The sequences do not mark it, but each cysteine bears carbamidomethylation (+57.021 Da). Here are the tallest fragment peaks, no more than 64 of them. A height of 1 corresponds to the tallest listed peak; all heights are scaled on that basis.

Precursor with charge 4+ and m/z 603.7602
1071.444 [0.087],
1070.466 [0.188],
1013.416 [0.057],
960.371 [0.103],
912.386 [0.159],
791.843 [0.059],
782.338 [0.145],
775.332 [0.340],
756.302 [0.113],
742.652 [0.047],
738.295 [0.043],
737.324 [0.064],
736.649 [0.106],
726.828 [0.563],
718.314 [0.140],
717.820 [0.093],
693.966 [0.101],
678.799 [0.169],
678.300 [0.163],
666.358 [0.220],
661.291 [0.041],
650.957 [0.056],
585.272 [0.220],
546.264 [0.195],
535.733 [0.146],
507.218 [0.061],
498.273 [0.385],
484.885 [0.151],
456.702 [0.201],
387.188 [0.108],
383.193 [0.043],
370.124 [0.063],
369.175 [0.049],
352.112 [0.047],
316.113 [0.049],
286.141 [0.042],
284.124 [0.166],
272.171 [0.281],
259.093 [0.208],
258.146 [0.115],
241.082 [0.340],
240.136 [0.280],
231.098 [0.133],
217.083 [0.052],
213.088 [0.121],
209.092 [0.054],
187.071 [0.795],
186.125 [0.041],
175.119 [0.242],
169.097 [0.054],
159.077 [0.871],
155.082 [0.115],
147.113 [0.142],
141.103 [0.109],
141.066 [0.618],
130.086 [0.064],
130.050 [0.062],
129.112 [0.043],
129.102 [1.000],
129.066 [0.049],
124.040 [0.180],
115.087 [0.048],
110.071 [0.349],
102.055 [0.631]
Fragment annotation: y1 +R 175.119, y4 +NQE 546.264, y5 +D 661.291, y6 +N 775.332, y7 +H 912.386, y7^2+ 456.702, y8^2+ +T 507.218, y9 +G 1070.466, y9^2+ 535.733, y10^2+ +V 585.272, y12^2+ +GE 678.300, y13^2+ +P 726.828, y13^3+ 484.885, y19^3+ 742.652, b2 +GE 187.071, b3 +E 316.113, b8 960.371, y13-H2O^2+ 717.820, y13-NH3^2+ 718.314, y14-H2O^2+ 782.338, a2 159.077, internal-PG 155.082, internal-EE-CO 231.098, internal-EK-H2O 240.136, internal-EE-H2O 241.082, internal-EK 258.146, internal-EE 259.093, internal-EPG 284.124, internal-GEV 286.141, internal-EEK-H2O 369.175, internal-PGEV 383.193, internal-EEK 387.188, imm E 102.055, imm H 110.071, imm R 129.112, y12^2+ isotope 678.799
Interpretation: GEEEEEKEPGEVGTHNDNQER [0.99]
Modified residues: none; Elemental formula: C95H146N30O44; Calculated mass: 2411.0109 Da; Error: +0.3 ppm; Share of listed intensity explained: 64%; Backbone bonds with an ion: 12 of 20; Protein: SPARC-like protein 1 (SPARCL1, Q14515); Protein positions: 200-220; Taxon: Homo sapiens; Measured neutral mass: 2411.012 Da; Order taken from the database: G1-E2, E4-E8, G10-E11, N18-E20

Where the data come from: Sample species: Homo sapiens. Sample conditions: run type: fraction series; material: post-mortem brain tissue; clinical group: dementia; fraction: ERLIC fraction 17. The peptide ions were fragmented by HCD.